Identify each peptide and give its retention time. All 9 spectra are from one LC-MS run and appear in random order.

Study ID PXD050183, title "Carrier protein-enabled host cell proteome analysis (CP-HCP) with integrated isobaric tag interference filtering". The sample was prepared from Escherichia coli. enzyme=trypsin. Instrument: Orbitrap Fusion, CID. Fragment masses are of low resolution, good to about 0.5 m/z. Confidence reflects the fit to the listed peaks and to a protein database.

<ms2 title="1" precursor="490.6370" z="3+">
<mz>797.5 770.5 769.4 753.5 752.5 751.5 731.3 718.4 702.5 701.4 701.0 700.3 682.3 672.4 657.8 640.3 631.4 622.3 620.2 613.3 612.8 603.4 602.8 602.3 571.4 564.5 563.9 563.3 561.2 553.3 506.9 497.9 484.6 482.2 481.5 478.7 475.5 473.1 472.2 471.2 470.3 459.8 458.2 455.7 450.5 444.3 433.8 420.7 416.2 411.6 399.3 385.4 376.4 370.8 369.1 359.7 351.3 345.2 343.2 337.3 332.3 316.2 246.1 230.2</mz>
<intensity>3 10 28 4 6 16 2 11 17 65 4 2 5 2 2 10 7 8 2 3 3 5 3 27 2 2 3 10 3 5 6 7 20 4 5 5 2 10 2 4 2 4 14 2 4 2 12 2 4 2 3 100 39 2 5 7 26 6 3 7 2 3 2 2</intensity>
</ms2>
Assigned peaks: y2 at 246.1, y4 at 458.2, y5 at 571.4, y6 at 672.4, y7 at 769.4, y7++ at 385.4, b2 at 444.3, b4 at 602.3, b5 at 701.4, b5++ at 351.3, y5-H2O at 553.3, y7-H2O at 751.5, y7-H2O++ at 376.4, a2 at 416.2, y11++ or b9++ at 563.3, p-H2O+++ at 484.6, b5 isotope at 702.5, y7 isotope at 770.5
Proposed peptide: (+229.16)-DVTGVPTLLVAR
Confidence in the match: 0.99
Not ruled out: none in contention
Elution time: 59.9 minutes

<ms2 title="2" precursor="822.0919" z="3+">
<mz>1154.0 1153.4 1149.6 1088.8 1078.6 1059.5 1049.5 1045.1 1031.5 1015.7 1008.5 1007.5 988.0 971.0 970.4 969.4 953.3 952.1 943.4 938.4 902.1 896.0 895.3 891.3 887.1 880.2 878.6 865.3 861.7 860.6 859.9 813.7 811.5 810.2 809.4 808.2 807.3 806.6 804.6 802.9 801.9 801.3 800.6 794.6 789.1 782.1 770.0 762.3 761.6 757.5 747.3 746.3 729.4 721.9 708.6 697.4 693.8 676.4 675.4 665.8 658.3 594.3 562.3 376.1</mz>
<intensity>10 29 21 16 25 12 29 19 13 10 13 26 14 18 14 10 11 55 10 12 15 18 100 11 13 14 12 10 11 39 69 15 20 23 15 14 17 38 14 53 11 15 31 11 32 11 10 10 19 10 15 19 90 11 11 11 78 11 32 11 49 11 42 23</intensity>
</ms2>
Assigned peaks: y1 at 376.1, y3 at 562.3, y4 at 675.4, y6 at 860.6, y7 at 1007.5, y8 at 1078.6, y9 at 1149.6, y11++ at 708.6, b8 at 1049.5, b10++ at 658.3, b11++ at 693.8, b12++ at 729.4, b13++ at 802.9, b14++ at 859.9, b15++ at 895.3, b16++ at 952.1, b18++ at 1045.1, b8-H2O at 1031.5, y5 or b5-H2O at 746.3, y4 isotope at 676.4, y6 isotope at 861.7, y7 isotope at 1008.5
Proposed peptide: (+229.16)-SGEFNGLDHEAAFNAIADK(+229.16)
Confidence in the match: 0.99
Not ruled out: none in contention
Elution time: 51.9 minutes

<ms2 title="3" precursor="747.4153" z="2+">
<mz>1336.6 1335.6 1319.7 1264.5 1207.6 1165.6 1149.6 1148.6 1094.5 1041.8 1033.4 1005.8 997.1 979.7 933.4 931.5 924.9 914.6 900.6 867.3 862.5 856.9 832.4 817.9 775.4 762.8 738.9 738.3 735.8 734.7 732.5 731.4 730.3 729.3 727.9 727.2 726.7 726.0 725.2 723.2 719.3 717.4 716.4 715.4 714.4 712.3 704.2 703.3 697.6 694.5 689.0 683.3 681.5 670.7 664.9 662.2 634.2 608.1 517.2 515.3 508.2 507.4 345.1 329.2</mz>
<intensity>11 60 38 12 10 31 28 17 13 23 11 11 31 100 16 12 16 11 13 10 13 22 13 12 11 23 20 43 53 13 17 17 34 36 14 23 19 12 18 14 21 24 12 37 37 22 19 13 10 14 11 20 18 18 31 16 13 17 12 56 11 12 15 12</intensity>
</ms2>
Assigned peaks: y7 at 719.3, y8 at 832.4, y9 at 979.7, y10 at 1094.5, y11 at 1165.6, b1 at 329.2, b3 at 515.3, b4 at 662.2, b5 at 775.4, b6 at 862.5, b11 at 1319.7, y11-NH3 at 1148.6, b7-H2O at 931.5, p-H2O++ at 738.3
Proposed peptide: (+229.16)-VADFLSSVGVDR
Confidence in the match: 0.99
Not ruled out: none in contention
Elution time: 83.5 minutes

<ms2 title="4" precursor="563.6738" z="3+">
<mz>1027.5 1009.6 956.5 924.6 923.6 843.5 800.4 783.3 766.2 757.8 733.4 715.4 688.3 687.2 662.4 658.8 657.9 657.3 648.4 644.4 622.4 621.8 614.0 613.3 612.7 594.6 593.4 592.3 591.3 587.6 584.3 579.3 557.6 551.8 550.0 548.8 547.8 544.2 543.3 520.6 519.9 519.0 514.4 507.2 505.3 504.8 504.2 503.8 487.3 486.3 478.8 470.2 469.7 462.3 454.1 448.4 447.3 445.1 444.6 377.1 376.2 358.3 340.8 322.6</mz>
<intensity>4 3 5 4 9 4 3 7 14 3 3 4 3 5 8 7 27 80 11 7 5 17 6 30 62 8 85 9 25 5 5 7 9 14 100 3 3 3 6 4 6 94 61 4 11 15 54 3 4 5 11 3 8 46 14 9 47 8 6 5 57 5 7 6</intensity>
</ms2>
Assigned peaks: y1 at 376.2, y2 at 447.3, y3 at 504.2, y4 at 591.3, y5 at 662.4, y6 at 733.4, b6 at 843.5, b7 at 956.5, b7++ at 478.8, b8 at 1027.5, b8++ at 514.4, b9++ at 550.0, b10++ at 593.4, b11++ at 621.8, b12++ at 657.3, y3-H2O at 486.3, y5-H2O at 644.4, b8-H2O at 1009.6, b11-H2O++ at 612.7, b12-H2O++ at 648.4, y1 isotope at 377.1, y2 isotope at 448.4, y4 isotope at 592.3
Proposed peptide: (+229.16)-LNAIDSLAASGAK(+229.16)
Confidence in the match: 0.99
Not ruled out: none in contention
Elution time: 50.6 minutes

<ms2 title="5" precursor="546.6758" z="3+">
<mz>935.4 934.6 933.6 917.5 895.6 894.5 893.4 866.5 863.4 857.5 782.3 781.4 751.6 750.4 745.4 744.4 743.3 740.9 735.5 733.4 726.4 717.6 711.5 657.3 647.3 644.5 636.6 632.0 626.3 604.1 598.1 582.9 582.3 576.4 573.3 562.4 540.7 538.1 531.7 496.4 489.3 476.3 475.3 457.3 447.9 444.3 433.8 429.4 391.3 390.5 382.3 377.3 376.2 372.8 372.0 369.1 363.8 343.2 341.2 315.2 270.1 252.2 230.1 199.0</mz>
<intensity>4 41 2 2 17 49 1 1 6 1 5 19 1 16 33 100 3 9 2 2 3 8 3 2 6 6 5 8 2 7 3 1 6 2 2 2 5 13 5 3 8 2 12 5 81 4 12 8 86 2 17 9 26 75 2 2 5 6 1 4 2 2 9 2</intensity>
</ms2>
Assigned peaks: y1 at 376.2, y2 at 475.3, y5 at 744.4, y5++ at 372.8, y6++ at 429.4, y9++ at 598.1, b2 at 444.3, b4 at 644.5, b5 at 781.4, b5++ at 391.3, b6 at 894.5, b6++ at 447.9, b7++ at 496.4, b9++ at 582.3, b10++ at 632.0, y2-H2O at 457.3, y5-H2O at 726.4, b5-H2O++ at 382.3, y7-NH3++ or y7-H2O++ at 489.3, y1 isotope at 377.3, y2 isotope at 476.3, y5 isotope at 745.4, b5 isotope at 782.3, b6 isotope at 895.6
Proposed peptide: (+229.16)-VDLSHIPTAVK(+229.16)
Confidence in the match: 0.98
Not ruled out: none in contention
Elution time: 39.0 minutes

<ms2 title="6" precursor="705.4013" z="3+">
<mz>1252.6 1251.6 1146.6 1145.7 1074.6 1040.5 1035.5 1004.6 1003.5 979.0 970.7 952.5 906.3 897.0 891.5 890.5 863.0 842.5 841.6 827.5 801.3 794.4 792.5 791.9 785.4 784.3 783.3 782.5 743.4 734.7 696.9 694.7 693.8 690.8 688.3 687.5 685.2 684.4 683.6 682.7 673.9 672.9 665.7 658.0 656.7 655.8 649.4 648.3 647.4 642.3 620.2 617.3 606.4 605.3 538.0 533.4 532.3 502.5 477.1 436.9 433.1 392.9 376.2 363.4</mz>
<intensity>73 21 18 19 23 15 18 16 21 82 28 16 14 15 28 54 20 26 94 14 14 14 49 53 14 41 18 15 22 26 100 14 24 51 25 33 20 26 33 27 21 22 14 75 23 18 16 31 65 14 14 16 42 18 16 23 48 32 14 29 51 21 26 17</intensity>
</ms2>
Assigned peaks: y1 at 376.2, y2 at 433.1, y3 at 532.3, y4 at 647.4, y5 at 784.3, y5++ at 392.9, y8 at 1040.5, y13++ at 794.4, b5 at 642.3, b6 at 743.4, b7 at 890.5, b8 at 1003.5, b8++ at 502.5, b9 at 1074.6, b9++ at 538.0, b10 at 1145.7, b12++ at 665.7, b13++ at 734.7, b14++ at 791.9, y7-NH3 at 952.5, y6 or b15++ at 841.6, y3 isotope at 533.4, y4 isotope at 648.3, y5 isotope at 785.4, b7 isotope at 891.5, b8 isotope at 1004.6
Proposed peptide: (+229.16)-GGIANTFIAAQGHDVGK(+229.16)
Confidence in the match: 0.99
Not ruled out: none in contention
Elution time: 26.4 minutes

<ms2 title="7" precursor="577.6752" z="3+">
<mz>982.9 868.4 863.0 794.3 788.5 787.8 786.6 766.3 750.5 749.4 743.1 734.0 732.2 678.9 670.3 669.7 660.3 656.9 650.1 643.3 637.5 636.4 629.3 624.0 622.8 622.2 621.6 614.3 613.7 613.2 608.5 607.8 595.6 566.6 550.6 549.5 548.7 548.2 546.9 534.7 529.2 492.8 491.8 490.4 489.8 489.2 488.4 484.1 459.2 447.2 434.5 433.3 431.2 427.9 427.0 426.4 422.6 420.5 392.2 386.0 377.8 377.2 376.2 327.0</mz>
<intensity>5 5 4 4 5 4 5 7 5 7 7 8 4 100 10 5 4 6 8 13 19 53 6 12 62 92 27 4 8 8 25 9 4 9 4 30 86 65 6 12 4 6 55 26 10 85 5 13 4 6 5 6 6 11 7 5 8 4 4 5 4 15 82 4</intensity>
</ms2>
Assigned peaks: y1 at 376.2, y2 at 489.2, y3 at 636.4, y4 at 749.4, b5 at 868.4, b6++ at 491.8, b7++ at 548.7, b8++ at 622.2, b9++ at 678.9, y1 isotope at 377.2, y3 isotope at 637.5
Proposed peptide: (+229.16)-HQEMLNLFLK(+229.16)
Confidence in the match: 0.99
Not ruled out: none in contention
Elution time: 74.4 minutes

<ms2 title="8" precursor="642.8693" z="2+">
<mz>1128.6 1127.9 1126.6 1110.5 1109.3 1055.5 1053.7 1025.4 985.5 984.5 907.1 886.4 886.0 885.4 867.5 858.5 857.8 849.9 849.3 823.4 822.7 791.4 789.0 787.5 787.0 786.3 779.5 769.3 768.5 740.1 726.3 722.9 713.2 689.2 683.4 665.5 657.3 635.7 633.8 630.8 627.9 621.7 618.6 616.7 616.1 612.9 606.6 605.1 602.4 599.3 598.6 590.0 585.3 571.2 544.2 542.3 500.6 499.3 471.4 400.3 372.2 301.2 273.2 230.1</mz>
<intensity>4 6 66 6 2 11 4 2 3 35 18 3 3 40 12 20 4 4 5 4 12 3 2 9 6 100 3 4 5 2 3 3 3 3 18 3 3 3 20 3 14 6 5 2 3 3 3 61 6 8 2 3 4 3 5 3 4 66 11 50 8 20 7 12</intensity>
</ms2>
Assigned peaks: y5 at 602.4, y7 at 786.3, y8 at 885.4, y9 at 984.5, b1 at 301.2, b2 at 400.3, b3 at 499.3, b5 at 683.4, b7 at 867.5, b8 at 1053.7, y5-NH3 at 585.3, b5-H2O at 665.5, a1 at 273.2, a2 at 372.2, a3 at 471.4, p-H2O++ at 633.8, y9 isotope at 985.5
Proposed peptide: (+229.16)-AVVPSPSWGR
Confidence in the match: 0.99
Not ruled out: none in contention
Elution time: 20.8 minutes

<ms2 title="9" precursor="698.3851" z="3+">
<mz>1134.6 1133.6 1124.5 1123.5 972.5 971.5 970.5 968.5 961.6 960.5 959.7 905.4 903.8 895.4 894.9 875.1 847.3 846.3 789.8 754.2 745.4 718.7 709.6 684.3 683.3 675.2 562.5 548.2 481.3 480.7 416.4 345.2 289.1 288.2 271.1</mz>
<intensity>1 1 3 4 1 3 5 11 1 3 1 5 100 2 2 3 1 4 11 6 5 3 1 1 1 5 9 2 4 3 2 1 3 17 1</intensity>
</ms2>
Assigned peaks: y2 at 288.2, y7 at 745.4, y9 at 970.5, y10 at 1133.6, y13++ at 875.1, b3++ at 416.4, b4 at 960.5, b4++ at 480.7, b5 at 1123.5, b5++ at 562.5, b10++ at 789.8, b12++ at 903.8, b4 isotope at 961.6, y9 isotope at 971.5, b5 isotope at 1124.5
Proposed peptide: (+229.16)-DK(+229.16)EEYPQSAAIDLR
Confidence in the match: 0.99
Not ruled out: none in contention
Elution time: 17.1 minutes